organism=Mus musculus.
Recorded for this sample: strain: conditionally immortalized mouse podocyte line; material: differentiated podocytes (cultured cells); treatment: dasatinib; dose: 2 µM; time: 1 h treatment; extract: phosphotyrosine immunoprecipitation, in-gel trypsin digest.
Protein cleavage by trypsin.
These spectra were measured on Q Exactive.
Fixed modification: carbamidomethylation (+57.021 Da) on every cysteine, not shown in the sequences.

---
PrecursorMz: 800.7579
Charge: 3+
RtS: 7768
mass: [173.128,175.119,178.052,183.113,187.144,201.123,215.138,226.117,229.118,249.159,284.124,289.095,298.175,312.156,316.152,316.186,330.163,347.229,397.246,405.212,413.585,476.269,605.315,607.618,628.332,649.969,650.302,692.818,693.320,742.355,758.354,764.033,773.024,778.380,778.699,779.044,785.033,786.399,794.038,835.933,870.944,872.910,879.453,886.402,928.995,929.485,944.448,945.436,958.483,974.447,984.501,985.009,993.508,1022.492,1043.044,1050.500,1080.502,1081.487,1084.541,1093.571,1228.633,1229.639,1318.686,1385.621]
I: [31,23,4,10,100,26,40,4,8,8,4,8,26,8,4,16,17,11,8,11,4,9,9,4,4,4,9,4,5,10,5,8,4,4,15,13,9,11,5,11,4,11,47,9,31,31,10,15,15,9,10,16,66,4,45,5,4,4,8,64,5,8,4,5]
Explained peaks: 347.229 -> y3 +SLK, 476.269 -> y4 +E, 605.315 -> y5 +E, 958.483 -> y8 +PQQ, 1228.633 -> y10 +RN, 786.399 -> y13^2 +ETI, 835.933 -> y14^2 +V, 879.453 -> y15^2 +S, 928.995 -> y16^2 +V, 993.508 -> y17^2 +E, 1043.044 -> y18^2 +V, 1093.571 -> y19^2 +T, 215.138 -> b2 +TL, 316.186 -> b3 +T, 870.944 -> y15-NH3^2, 984.501 -> y17-H2O^2, 985.009 -> y17-NH3^2, 298.175 -> b3-H2O, 397.246 -> b4-H2O, 187.144 -> a2, 173.128 -> int(TV-CO), 183.113 -> int(TV-H2O), 201.123 -> int(TV), 226.117 -> int(PQ), 229.118 -> int(VE), 312.156 -> int(TVE-H2O), 316.152 -> int(EVS), 330.163 -> int(TVE)
Call: TLTVEVSVETIRNPQQEESLK
Confidence in the match: very strong
Modifications: none
Elemental formula: C102H174N28O38
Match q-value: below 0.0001
Taxon: Mus musculus
Order not shown by the fragments: T1-L2, E9-I11, R12-N13, P14-Q16, S19-K21